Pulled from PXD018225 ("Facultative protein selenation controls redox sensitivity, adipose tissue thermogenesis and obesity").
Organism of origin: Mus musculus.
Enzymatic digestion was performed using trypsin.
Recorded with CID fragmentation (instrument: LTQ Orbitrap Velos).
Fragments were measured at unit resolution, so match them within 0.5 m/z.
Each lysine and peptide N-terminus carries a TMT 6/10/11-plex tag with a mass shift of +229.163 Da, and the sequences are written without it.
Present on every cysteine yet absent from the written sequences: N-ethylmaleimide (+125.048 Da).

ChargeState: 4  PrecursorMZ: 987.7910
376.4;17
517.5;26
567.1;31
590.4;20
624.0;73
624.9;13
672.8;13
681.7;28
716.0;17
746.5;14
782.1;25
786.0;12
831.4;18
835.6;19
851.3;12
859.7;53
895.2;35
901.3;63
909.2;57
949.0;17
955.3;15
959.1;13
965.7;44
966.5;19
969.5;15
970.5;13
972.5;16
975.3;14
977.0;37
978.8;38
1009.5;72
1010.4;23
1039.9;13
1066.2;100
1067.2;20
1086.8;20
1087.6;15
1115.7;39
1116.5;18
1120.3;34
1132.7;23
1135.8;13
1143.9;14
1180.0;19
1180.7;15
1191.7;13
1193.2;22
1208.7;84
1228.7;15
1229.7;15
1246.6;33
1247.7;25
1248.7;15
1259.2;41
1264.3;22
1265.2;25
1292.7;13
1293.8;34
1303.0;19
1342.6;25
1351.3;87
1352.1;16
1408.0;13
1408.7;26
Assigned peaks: y(1) 376.4 | y(3) 590.4 | y(6) 1191.7 | y(9)^2 746.5 | y(10)^2 782.1 | y(11)^2 831.4 | y(13)^2 1009.5 | y(14)^2 1066.2 | y(15)^2 1115.7 | y(16)^2 1180.0 | y(17)^2 1208.7 | y(18)^2 1259.2 | y(19)^2 1303.0 | y(20)^2 1351.3 | y(20)^3 901.3 | b(3) 835.6 | b(5)^2 517.5 | b(6) 1132.7 | b(6)^2 567.1 | b(7) 1246.6 | b(7)^2 624.0 | b(9)^2 716.0 | b(12)^2 859.7 | b(13)^2 909.2 | b(14)^2 965.7 | b(16)^2 1143.9 | b(17)^2 1193.2 | b(24)^3 1120.3 | b(7)-NH3 1229.7 | b(18)^2 or b(7)-H2O 1228.7 | b(7)+i 1247.7
Best match: KTFPTVNPSTGEVICQVAEGNKEDVDK isolated at M+1 (90%)
Mods: only the fixed ones; Molecular formula: C162[13C]16H288N38[15N]4O55S; Theoretical neutral mass: 3946.1169 Da; Matched intensity: 64%; Bond coverage: 17 of 26; Protein match: Aldehyde dehydrogenase, mitochondrial (Aldh2, P47738); Location: 54-80; Precursor neutral mass: 3947.135 Da (M+1 peak); Order not shown by the fragments: K1-F3, P4-T5, C15-Q16, E19-N21, K22-D24, V25-D26